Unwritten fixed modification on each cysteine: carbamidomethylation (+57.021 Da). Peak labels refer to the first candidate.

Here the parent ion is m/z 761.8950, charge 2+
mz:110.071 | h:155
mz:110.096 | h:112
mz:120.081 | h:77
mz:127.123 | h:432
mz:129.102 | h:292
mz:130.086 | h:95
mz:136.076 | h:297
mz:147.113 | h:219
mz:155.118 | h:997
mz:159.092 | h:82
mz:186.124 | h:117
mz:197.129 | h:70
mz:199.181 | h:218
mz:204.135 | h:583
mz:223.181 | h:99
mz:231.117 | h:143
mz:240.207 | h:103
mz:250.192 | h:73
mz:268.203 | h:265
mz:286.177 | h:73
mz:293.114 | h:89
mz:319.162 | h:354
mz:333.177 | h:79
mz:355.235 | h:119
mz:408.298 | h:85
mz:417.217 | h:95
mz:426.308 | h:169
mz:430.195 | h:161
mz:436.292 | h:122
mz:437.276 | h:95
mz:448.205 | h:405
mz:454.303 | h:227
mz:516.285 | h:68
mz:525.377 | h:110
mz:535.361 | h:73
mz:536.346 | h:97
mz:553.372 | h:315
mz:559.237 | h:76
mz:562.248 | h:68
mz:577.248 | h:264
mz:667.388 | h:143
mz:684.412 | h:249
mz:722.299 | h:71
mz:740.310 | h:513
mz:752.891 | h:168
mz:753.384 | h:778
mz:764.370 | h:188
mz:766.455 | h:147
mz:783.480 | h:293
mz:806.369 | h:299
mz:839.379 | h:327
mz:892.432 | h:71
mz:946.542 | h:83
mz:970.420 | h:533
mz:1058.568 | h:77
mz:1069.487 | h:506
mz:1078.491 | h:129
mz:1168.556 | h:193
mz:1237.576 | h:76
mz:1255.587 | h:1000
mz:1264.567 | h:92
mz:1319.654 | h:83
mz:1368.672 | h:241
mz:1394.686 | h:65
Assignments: 147.113 [y1 +K] | 204.135 [y2 +G] | 319.162 [y3 +D] | 448.205 [y4 +E] | 577.248 [y5 +E] | 740.310 [y6 +Y] | 839.379 [y7 +V] | 970.420 [y8 +M] | 1069.487 [y9 +V] | 1168.556 [y10 +V] | 1255.587 [y11 +S] | 1368.672 [y12 +L] | 155.118 [b1 +(+26.02)-K] | 268.203 [b2 +L] | 355.235 [b3 +S] | 454.303 [b4 +V] | 553.372 [b5 +V] | 684.412 [b6 +M] | 783.480 [b7 +V] | 946.542 [b8 +Y] | 1319.654 [b11 +EED] | 129.102 [y1-H2O] | 130.086 [y1-NH3] | 186.124 [y2-H2O] | 430.195 [y4-H2O] | 559.237 [y5-H2O] | 722.299 [y6-H2O] | 1237.576 [y11-H2O] | 250.192 [b2-H2O] | 436.292 [b4-H2O] | 437.276 [b4-NH3] | 535.361 [b5-H2O] | 536.346 [b5-NH3] | 667.388 [b6-NH3] | 766.455 [b7-NH3] | 1058.568 [b9-NH3] | 127.123 [a1] | 240.207 [a2] | 426.308 [a4] | 525.377 [a5] | 752.891 [parent-H2O²⁺] | 753.384 [parent-NH3²⁺] | 231.117 [int(VM)] | 286.177 [int(SVV)] | 293.114 [int(YE)] | 417.217 [int(SVVM)] | 136.076 [imm. Y]
Sequence: (+26.02)-KLSVVMVYEEDGK
Reliability: probable, 90%
Modifications: an acetaldehyde adduct on the N-terminus; Precursor error: +0.4 ppm; Share of listed intensity explained: 86%; Backbone bonds with an ion: 12 of 12; Residues whose order the peaks leave open: none

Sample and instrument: The sample was taken from Prevotella intermedia ATCC 25611 = DSM 20706. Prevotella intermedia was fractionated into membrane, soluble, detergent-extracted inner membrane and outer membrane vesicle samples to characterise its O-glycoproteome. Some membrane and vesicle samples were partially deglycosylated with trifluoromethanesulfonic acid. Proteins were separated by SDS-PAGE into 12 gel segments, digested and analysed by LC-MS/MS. Protease used: trypsin. Mass spectrometer: Orbitrap Fusion Lumos.